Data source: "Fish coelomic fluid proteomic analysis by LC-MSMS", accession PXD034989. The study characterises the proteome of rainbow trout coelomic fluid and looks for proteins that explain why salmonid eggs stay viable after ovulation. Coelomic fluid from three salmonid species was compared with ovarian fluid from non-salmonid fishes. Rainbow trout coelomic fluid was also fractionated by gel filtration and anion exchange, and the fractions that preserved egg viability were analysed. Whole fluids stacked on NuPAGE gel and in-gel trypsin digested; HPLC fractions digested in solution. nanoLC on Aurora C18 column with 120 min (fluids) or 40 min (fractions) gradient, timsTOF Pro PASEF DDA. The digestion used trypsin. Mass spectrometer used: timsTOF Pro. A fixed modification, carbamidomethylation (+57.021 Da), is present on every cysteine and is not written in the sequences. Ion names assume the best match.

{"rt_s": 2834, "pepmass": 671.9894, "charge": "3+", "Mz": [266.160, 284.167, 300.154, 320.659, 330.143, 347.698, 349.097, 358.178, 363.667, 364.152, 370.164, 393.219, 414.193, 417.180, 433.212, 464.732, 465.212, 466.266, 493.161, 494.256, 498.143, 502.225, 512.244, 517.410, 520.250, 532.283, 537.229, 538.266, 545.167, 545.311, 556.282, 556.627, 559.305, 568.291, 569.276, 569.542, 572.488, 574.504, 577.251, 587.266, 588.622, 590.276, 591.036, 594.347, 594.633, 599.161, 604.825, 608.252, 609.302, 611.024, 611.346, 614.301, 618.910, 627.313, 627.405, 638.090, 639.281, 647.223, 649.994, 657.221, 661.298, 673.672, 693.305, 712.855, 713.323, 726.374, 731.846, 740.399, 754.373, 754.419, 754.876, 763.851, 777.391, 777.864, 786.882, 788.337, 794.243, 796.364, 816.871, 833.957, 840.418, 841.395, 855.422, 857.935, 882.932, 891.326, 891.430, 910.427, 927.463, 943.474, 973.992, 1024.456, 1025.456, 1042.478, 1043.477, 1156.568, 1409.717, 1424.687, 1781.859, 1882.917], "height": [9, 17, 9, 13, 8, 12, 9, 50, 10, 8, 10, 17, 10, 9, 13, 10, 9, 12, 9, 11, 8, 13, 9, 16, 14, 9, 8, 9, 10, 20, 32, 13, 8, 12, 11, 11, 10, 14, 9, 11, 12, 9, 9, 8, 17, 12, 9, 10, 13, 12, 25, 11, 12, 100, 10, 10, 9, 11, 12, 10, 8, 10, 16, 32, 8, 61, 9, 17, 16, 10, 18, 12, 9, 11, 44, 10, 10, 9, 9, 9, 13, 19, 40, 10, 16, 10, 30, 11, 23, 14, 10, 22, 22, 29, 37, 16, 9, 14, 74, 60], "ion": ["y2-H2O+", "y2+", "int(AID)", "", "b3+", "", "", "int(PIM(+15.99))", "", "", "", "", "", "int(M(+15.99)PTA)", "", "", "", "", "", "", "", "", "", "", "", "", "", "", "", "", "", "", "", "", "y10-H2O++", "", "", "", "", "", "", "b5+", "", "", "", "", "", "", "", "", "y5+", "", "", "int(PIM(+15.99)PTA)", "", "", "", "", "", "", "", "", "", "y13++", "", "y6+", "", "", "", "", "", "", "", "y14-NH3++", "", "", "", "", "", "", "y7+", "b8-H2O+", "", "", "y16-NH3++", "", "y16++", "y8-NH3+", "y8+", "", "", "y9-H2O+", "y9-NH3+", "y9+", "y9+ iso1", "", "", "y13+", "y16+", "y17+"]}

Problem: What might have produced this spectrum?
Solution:
#1 MTPIM(+15.99)PTAIDSNDEVVHK - 98%

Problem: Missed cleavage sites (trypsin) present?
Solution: There are none.